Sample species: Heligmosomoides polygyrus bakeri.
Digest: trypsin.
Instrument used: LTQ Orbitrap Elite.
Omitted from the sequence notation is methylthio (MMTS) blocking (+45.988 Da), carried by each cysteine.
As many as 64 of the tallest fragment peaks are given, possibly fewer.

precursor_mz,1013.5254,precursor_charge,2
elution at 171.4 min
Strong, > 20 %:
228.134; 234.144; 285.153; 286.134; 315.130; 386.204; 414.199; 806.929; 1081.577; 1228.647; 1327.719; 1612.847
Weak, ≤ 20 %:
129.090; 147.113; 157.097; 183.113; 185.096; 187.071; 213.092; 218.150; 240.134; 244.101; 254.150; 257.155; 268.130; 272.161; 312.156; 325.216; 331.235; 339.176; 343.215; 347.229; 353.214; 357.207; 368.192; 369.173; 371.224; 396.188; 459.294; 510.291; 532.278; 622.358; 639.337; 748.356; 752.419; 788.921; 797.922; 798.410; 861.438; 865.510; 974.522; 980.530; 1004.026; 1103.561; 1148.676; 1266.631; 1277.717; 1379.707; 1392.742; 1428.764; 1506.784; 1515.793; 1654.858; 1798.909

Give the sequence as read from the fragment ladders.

The precursor at m/z 1013.5254 with charge 2+ has a neutral mass of 2025.036 Da.

For the y series, read from the C-terminus and start from water plus a proton (19.018):
y1 147.113: +128.095 = K
y2 234.144: +87.031 = S
y3 347.229: +113.085 = L/I
y4 510.291: +163.062 = Y
y5 639.337: +129.046 = E
y6 752.419: +113.082 = L/I
y7 865.510: +113.091 = L/I
y8 980.530: +115.020 = D
y9 1081.577: +101.047 = T
y10 1228.647: +147.070 = F
y11 1327.719: +99.072 = V
y12 1428.764: +101.045 = T
y13 1515.793: +87.029 = S
y14 1612.847: +97.054 = P
y? 1798.909: +186.062 = a gap consistent with W, or A + D, or E + G
Intact peptide (MH+) less the final y ion: 227.13 = a gap consistent with A + R, or L/I + N, or Q + V

Reading the b ions from the N-terminus, with a proton (1.007) as the start:
b? 228.134: +227.127 = a gap consistent with A + R, or L/I + N, or Q + V
b? 285.153: +57.019 = G
b? 414.199: +129.046 = E

Reading, N- to C-terminus: <227.127>GEPSTVFTDLLEYLSK (unresolved stretches are given as masses). L = Leu or Ile.

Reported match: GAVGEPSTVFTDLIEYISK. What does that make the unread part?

GAV accounts for the 227.127 gap (calc. 227.127).
Calculated mass 2025.031 Da; observed 2025.036 Da.

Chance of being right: 0.99
Peak labels:
y1 147.113
internal VG 157.097
internal GE 187.071
b3 228.134
y2 234.144
b4 285.153
y3 347.229
a5 386.204
b5-H2O 396.188
b5 414.199
y4 510.291
internal PSTVF 532.278
y5 639.337
y6 752.419
y14-H2O²⁺ 797.922
y14²⁺ 806.929
y7 865.510
y8 980.530
y9 1081.577
y10 1228.647
y11 1327.719
y12 1428.764
y13 1515.793
y14 1612.847
y16 1798.909